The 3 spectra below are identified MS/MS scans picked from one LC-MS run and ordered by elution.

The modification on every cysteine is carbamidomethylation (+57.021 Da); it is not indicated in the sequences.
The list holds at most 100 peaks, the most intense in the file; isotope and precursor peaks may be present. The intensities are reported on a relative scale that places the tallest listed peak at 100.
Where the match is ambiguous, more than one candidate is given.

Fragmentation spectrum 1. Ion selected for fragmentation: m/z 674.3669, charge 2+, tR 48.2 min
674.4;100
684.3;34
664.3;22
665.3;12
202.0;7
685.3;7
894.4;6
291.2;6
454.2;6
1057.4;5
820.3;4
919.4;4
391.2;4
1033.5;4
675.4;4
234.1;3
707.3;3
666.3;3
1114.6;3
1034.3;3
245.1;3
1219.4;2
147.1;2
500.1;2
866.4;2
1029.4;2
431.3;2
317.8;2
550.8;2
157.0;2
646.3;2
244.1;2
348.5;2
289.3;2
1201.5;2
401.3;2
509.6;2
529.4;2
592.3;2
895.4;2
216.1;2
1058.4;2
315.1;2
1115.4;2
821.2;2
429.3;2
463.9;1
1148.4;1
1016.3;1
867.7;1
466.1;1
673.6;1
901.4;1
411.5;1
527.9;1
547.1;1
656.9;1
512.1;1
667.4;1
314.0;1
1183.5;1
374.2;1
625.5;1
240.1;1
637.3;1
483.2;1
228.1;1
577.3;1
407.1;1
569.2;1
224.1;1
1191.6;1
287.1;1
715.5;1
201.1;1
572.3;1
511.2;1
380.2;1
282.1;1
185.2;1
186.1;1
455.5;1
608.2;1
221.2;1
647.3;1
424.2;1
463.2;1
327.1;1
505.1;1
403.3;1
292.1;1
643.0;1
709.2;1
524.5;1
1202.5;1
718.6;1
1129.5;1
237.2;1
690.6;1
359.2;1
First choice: REVLADPLYGSK (99%)
Molecular formula: C60H98N16O19; Calculated mass: 1346.7194 Da; Mass error: -0.1 ppm; Protein match: Small ribosomal subunit protein uS7 (rpsG, D6GR11)
Identified fragments: 147.1 (y(1)+), 216.1 (y(2)-H2O+), 234.1 (y(2)+), 291.2 (y(3)+), 391.2 (b(7)++), 454.2 (y(4)+), 569.2 (b(5)+), 646.3 (y(6)-H2O+), 664.3 (y(6)+), 684.3 (b(6)+), 685.3 (b(6)+ 13C), 894.4 (b(8)+), 895.4 (b(8)+ 13C), 1057.4 (b(9)+), 1058.4 (b(9)+ 13C), 1114.6 (b(10)+), 1183.5 (b(11)-H2O+), 1191.6 (y(11)+), 1201.5 (b(11)+), 1202.5 (b(11)+ 13C)

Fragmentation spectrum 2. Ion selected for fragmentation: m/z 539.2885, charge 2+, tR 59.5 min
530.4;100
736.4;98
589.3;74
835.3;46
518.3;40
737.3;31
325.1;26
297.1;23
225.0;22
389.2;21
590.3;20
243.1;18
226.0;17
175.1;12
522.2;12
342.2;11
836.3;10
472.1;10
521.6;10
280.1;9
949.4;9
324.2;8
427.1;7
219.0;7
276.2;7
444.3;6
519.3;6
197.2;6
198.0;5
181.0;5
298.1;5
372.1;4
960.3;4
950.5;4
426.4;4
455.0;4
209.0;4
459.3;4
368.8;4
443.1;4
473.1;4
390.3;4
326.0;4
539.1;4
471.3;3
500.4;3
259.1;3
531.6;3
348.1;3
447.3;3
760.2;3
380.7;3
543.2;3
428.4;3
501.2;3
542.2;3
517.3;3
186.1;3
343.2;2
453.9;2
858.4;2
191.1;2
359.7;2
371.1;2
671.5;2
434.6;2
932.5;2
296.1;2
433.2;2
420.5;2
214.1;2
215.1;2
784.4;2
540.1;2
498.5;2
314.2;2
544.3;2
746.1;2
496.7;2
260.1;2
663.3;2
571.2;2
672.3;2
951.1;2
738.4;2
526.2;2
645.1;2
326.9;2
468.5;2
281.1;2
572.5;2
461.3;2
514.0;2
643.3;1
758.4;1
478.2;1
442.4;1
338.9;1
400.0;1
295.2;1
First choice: QNVFAEITR (99%)
Molecular formula: C47H76N14O15; Calculated mass: 1076.5615 Da; Mass error: +0.9 ppm; Protein match: 4Fe-4S binding domain protein (HMPREF0389_01130, D6GSP3)
Identified fragments: 175.1 (y(1)+), 225.0 (b(2)-H2O+), 243.1 (b(2)+), 259.1 (y(2)-NH3+), 276.2 (y(2)+), 324.2 (b(3)-H2O+), 325.1 (b(3)-NH3+), 342.2 (b(3)+), 389.2 (y(3)+), 390.3 (y(3)+ 13C), 472.1 (b(4)-NH3+), 473.1 (b(4)-NH3+ 13C), 518.3 (y(4)+), 519.3 (y(4)+ 13C), 530.4 (parent-H2O++), 542.2 (b(5)-H2O+), 543.2 (b(5)-NH3+), 589.3 (y(5)+), 590.3 (y(5)+ 13C), 736.4 (y(6)+), 737.3 (y(6)+ 13C), 835.3 (y(7)+), 836.3 (y(7)+ 13C), 932.5 (y(8)-NH3+), 949.4 (y(8)+), 950.5 (y(8)+ 13C)

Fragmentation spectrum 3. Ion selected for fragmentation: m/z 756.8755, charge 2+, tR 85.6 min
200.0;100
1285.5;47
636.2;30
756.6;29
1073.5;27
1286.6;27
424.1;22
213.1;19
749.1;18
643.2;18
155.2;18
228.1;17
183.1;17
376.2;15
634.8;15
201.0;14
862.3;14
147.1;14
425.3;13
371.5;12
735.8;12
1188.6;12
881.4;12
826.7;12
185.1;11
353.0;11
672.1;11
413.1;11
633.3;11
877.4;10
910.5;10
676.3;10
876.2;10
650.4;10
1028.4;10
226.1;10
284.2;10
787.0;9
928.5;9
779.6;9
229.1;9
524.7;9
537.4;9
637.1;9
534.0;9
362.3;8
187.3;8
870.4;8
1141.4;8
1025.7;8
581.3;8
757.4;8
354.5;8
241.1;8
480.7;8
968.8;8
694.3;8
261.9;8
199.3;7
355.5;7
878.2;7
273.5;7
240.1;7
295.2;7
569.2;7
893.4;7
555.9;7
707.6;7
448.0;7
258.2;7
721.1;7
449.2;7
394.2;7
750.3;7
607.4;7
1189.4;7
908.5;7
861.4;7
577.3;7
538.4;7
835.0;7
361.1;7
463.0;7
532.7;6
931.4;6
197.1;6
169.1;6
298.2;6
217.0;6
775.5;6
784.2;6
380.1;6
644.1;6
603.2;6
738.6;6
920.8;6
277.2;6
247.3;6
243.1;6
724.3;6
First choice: NIPDYMEIIYNK (99%)
Molecular formula: C69H105N15O21S; Calculated mass: 1511.7330 Da; Mass error: +2.3 ppm; Protein match: Uncharacterized protein (HMPREF0389_00614, D6GPJ3)
Identified fragments: 147.1 (y(1)+), 200.0 (a(2)+), 228.1 (b(2)+), 243.1 (y(2)-H2O+), 424.1 (y(3)+), 537.4 (y(8)++ or y(4)+), 603.2 (b(5)+), 633.3 (y(5)-NH3+), 643.2 (y(10)++), 650.4 (y(5)+), 893.4 (y(7)-NH3+), 910.5 (y(7)+), 1073.5 (y(8)+), 1188.6 (y(9)+), 1189.4 (y(9)+ 13C), 1285.5 (y(10)+), 1286.6 (y(10)+ 13C)

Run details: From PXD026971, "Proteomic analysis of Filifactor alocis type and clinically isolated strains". The sample derives from Filifactor alocis. Digestion of the proteins employed trypsin. The measurements used Orbitrap Fusion as the mass spectrometer and HCD for fragmentation. Low-resolution MS/MS; allow 0.5 m/z on fragment masses.